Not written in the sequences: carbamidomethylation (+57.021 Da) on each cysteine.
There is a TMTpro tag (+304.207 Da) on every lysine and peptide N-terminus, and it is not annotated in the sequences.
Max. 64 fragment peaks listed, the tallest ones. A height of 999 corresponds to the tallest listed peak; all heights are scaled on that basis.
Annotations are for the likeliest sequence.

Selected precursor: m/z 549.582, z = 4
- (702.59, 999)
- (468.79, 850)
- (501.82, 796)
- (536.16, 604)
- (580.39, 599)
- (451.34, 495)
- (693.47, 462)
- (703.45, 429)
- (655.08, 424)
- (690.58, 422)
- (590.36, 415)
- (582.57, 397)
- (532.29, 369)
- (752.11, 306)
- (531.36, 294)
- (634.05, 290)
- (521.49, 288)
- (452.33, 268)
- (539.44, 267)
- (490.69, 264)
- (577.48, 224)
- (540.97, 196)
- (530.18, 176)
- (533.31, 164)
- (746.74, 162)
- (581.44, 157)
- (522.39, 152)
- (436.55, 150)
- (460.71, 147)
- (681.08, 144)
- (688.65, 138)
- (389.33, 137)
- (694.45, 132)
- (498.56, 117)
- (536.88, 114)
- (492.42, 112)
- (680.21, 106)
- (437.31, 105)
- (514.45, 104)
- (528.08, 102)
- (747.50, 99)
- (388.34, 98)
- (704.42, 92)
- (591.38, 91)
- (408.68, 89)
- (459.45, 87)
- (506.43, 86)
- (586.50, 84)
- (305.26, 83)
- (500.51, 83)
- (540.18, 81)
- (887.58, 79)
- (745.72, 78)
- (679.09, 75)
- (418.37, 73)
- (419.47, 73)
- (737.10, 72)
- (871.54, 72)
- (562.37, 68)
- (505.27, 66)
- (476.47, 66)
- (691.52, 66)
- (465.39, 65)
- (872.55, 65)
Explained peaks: 451.34 = y1+ | 580.39 = y2+ | 693.47 = y3+ | 465.39 = y5++ | 586.50 = y7++ | 655.08 = y8++ | 690.58 = y9++ | 536.16 = y11+++ | 590.36 = b3+ | 887.58 = b6+ | 634.05 = b9++ | 702.59 = b10++ | 468.79 = b10+++ | 752.11 = b11++ | 501.82 = b11+++ | 582.57 = b13+++ | 577.48 = b8++ or y7-H2O++ | 581.44 = y2+ M+1 | 591.38 = b3+ M+1 | 694.45 = y3+ M+1
Peptide candidates:
- VADILAHEIHVLEK, confident, 99%
Modified residues: only the fixed ones | Backbone bonds with an ion: 9 of 13 | Protein match: Serum paraoxonase/arylesterase 2 (PON2, Q15165) | Position in protein: 236-249 | Organism: Homo sapiens | Peptide ends: one end was not made by the enzyme

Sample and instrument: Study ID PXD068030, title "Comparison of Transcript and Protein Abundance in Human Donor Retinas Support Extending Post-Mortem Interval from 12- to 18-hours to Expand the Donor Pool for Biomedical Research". The specimen is from Homo sapiens. Conditions of this sample: material: retina (macular punch inferior to fovea); mixed in multiplex: post-mortem interval 12 h and 18 h, 7 donors; fraction: high pH fraction 29% acetonitrile. The enzyme used for digestion was trypsin. The peptide ions were fragmented by CID; the mass spectrometer was Orbitrap Eclipse. Fragment masses are of low resolution, good to about 0.5 m/z.